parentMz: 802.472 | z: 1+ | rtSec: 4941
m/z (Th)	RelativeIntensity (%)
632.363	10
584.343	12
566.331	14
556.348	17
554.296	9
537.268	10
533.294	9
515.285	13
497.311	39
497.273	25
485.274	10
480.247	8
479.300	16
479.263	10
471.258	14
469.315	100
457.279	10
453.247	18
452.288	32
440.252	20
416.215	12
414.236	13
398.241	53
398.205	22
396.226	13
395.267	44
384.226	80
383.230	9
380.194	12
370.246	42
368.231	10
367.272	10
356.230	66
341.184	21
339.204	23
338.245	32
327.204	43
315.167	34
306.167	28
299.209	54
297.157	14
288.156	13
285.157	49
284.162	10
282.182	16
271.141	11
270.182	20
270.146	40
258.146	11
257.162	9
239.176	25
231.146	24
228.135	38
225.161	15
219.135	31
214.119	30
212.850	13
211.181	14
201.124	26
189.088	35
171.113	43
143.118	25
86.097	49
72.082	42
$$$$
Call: GIVGGLSTV (confidence 0.95)
Calculated mass: 801.4596 Da
Matched intensity: 53%
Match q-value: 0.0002
Protein match: Growth hormone-inducible transmembrane protein (GHITM, Q9H3K2)
Residues: 224-232
Neutral mass: 801.465 Da
Identified fragments: [(72.08, "imm V"), (86.10, "imm L/I"), (143.12, "a2"), (171.11, "b2"), (201.12, "y2-H2O"), (214.12, "VGG internal"), (219.14, "y2"), (228.14, "GGL internal"), (258.15, "GLS internal"), (270.18, "b3"), (288.16, "y3-H2O"), (299.21, "a4"), (306.17, "y3"), (315.17, "GGLS internal"), (327.20, "b4"), (356.23, "a5"), (384.23, "b5"), (469.32, "a6"), (479.30, "b6-H2O"), (497.31, "b6"), (515.29, "y6-H2O"), (533.29, "y6"), (556.35, "a7"), (566.33, "b7-H2O"), (584.34, "b7"), (632.36, "y7")]

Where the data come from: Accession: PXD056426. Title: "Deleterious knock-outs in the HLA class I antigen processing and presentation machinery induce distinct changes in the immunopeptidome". The sample material stems from Homo sapiens. Recorded for this sample: strain: HAP1; material: cultured cells; extract: HLA class I immunopeptides (W6/32 immunoprecipitation). The peptides were analyzed without enzymatic digestion. Data were collected with HCD fragmentation on Q Exactive HF.